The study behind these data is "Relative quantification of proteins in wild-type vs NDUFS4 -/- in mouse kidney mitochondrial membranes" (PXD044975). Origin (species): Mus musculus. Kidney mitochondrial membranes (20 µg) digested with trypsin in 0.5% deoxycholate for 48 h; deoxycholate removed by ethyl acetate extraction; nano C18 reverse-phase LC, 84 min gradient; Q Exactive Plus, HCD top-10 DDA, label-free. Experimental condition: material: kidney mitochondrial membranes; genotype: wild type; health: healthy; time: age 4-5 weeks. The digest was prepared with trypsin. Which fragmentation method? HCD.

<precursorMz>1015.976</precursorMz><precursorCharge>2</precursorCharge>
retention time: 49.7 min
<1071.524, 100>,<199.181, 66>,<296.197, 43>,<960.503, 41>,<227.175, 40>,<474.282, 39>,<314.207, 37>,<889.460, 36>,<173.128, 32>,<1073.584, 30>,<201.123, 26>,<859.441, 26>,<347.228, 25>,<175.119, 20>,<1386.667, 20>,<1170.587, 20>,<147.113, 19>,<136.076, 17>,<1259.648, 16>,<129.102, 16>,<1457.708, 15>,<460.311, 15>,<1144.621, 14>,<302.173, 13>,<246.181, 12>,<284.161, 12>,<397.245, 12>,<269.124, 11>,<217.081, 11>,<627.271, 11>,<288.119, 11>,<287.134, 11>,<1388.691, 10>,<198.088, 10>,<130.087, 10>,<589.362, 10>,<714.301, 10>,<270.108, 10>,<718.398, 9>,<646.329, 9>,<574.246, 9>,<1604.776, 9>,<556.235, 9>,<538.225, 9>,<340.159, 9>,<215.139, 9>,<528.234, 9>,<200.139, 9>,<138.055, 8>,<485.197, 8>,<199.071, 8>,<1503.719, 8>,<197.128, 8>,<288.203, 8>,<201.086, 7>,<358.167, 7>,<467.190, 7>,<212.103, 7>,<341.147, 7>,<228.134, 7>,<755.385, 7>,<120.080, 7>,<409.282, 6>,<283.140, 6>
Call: AAGSASEASEVPDNVGDWLR
Match probability: 99%
Runners-up: n/a
Modifications: none
Molecular formula: C85H131N25O33
Monoisotopic mass: 2029.9341 Da
Matched intensity: 32%
Bond coverage: 10 of 19
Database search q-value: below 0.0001
Organism: Mus musculus
Measured neutral mass: 2029.937 Da
Peptide ends: one end was not made by the enzyme
Peak identities: 175.119 [y1 +R], 288.203 [y2 +L], 474.282 [y3 +W], 646.329 [y5 +GD], 859.441 [y7 +NV], 1071.524 [y9 +PD], 1170.587 [y10 +V], 1386.667 [y12 +SE], 1457.708 [y13 +A], 287.134 [b4], 574.246 [b7 +ASE], 269.124 [b4-H2O], 340.159 [b5-H2O], 556.235 [b7-H2O], 627.271 [b8-H2O], 714.301 [b9-H2O], 270.108 [internal ASE-H2O], 288.119 [internal ASE]